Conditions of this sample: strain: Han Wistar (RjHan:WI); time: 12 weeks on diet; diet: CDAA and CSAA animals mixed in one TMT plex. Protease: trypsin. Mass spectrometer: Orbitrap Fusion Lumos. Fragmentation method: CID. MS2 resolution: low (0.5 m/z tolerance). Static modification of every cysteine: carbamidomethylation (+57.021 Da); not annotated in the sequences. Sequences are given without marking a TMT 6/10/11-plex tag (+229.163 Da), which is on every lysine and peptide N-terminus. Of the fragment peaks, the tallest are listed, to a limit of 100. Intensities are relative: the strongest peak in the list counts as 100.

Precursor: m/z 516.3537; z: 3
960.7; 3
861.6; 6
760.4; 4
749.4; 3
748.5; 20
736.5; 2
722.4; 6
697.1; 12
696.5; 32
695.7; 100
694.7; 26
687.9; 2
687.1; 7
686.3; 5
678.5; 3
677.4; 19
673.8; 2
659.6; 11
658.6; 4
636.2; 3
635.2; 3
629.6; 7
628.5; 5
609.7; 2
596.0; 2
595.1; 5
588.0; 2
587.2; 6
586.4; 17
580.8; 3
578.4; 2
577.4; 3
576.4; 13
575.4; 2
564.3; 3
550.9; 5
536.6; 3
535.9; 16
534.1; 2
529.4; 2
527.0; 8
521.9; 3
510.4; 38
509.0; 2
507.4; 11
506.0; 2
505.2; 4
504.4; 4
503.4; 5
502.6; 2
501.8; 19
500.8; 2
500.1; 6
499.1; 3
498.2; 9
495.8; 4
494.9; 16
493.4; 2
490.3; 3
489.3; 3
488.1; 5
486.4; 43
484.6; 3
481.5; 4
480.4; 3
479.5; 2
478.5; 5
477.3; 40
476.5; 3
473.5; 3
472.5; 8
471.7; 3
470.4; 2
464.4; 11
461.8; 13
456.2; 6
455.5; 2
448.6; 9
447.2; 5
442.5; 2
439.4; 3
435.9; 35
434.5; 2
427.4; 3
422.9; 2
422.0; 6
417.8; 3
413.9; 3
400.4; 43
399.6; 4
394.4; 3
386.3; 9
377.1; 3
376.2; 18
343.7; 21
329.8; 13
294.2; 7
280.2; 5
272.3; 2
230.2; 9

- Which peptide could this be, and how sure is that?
  KVLATVTK, secure

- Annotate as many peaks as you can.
  b2^2 (343.7) | y1 (376.2) | y1+i (377.1) | b3^2 (400.4) | b4^2 (435.9) | y2 (477.3) | y2+i (478.5) | b5^2 (486.4) | precursor-18^3 (510.4) | b6-18^2 (527.0) | b6^2 (535.9) | y3 (576.4) | y3+i (577.4) | b7^2 (586.4) | y4 (677.4) | y4+i (678.5) | y5 (748.5) | y5+i (749.4) | y6 (861.6) | y7 (960.7)

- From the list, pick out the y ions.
  y1, y2, y3, y4, y5, y6 and y7.